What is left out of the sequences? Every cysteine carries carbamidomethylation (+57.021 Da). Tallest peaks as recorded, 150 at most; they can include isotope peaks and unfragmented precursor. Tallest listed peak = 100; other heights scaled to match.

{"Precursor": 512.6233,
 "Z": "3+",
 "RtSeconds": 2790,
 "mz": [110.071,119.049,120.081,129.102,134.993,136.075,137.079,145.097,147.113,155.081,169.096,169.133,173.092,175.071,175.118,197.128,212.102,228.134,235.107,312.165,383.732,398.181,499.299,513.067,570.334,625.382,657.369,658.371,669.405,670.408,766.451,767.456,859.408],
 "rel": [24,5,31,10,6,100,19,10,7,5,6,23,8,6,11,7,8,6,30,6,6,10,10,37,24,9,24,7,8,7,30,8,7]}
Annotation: 175.118 (y1), 499.299 (y5), 570.334 (y6), 669.405 (y7), 766.451 (y8), 383.732 (y8(2+)), 173.092 (b2), 312.165 (y3-NH3), 155.081 (b2-H2O), 145.097 (a2), 228.134 (internal VAG), 670.408 (y7+i), 767.456 (y8+i)
Candidate: TAAGISTPAPVAGLGPR, probability 90%
PTMs: none | Chemical formula: C67H114N20O21 | Calculated mass: 1534.8467 Da | Cleavages seen: 6 of 16 | Protein's organism: Homo sapiens | Precursor neutral mass: 1534.848 Da | Stretches of unproven order: T1-A2, A3-A9, G13-P16

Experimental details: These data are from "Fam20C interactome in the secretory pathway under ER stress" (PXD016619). Organism of origin: Homo sapiens. The study asks how the secretory pathway kinase Fam20C acts during ER stress. HepG2 cells expressing FLAG-tagged Fam20C were treated with DMSO or thapsigargin, and Fam20C-interacting proteins were immunoprecipitated and identified by LC-MS/MS. PDI immunoprecipitates were also analysed to map phosphorylation sites. Sample details: strain: HepG2; material: cells; genotype: FLAG-tagged Fam20C overexpression; extract: anti-FLAG immunoprecipitation, in-gel digest. Cleaved with trypsin. Data were collected with HCD fragmentation on Q Exactive.